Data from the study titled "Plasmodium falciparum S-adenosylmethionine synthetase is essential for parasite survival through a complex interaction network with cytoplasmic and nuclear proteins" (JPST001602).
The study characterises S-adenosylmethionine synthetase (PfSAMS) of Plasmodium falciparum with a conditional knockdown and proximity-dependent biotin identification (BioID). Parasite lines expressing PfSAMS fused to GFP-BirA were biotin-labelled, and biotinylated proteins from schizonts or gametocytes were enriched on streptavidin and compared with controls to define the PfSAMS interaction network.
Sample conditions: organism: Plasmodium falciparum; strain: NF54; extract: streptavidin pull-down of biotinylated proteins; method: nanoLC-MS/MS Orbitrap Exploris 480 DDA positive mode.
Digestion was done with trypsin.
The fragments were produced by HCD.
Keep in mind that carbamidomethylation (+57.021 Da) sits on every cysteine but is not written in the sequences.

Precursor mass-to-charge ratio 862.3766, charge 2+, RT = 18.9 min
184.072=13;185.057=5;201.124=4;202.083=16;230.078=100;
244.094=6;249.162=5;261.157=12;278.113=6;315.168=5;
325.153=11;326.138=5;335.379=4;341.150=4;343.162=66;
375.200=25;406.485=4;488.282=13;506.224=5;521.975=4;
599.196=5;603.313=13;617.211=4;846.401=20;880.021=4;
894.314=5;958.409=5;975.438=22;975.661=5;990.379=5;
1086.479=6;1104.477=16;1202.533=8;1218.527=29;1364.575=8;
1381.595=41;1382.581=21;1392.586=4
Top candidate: NDIYNEENEDINNK, 0.99
Modifications: none
Error: +3.1 ppm
Explained intensity: 81%
Observed mass: 1722.739 Da
Identified fragments: 202.083 is a2 | 230.078 is b2 | 244.094 is int(NE) | 261.157 is y2 | 278.113 is int(YN) | 315.168 is a3 | 325.153 is b3-H2O | 326.138 is b3-NH3 | 343.162 is b3 | 375.200 is y3 | 488.282 is y4 | 506.224 is b4 | 603.313 is y5 | 846.401 is y7 | 958.409 is y8-NH3 | 975.438 is y8 | 1086.479 is y9-H2O | 1104.477 is y9 | 1218.527 is y10 | 1364.575 is y11-NH3 | 1381.595 is y11